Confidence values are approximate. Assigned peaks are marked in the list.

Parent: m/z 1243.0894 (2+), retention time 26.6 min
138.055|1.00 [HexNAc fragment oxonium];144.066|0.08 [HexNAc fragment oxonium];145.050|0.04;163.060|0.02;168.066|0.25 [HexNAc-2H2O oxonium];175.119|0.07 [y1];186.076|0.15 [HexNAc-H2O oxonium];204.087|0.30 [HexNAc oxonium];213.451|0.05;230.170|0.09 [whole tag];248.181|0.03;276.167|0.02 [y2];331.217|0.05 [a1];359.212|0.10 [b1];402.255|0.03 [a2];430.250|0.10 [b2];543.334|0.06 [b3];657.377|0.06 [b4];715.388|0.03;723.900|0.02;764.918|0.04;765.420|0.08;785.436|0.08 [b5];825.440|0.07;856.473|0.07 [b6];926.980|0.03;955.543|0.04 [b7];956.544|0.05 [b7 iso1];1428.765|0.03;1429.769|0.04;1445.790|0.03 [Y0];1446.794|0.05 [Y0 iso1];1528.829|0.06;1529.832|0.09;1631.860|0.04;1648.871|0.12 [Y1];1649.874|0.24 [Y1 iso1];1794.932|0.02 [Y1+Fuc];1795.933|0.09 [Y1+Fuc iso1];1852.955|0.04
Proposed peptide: [TMT6plex]-EALNQAVN[Glycan:HexNAc2Hex3Fuc1]TTR as its M+1 isotope, 0.90
Mods: a TMT 6/10/11-plex tag on the N-terminus and an N-glycan of composition HexNAc2Hex3Fuc1 on N8; Formula: C97[13C]4H171N20[15N]O50; Theoretical neutral mass: 2483.1588 Da; Residues the ladder does not order: N8-T9

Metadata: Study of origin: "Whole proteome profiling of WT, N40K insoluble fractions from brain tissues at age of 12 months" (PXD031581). Sample source (organism): Mus musculus. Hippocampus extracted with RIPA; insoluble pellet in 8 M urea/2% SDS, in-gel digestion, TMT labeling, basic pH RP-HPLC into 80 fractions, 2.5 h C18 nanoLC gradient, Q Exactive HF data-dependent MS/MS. The sample: run type: fraction series; material: hippocampus; time: 12 months of age; extract: RIPA-insoluble fraction (8 M urea, 2% SDS); tmt mix: wild type and N40K transgenic; fraction: 33. Proteolysis was carried out with trypsin. MS2 spectra: HCD, acquired on Q Exactive HF.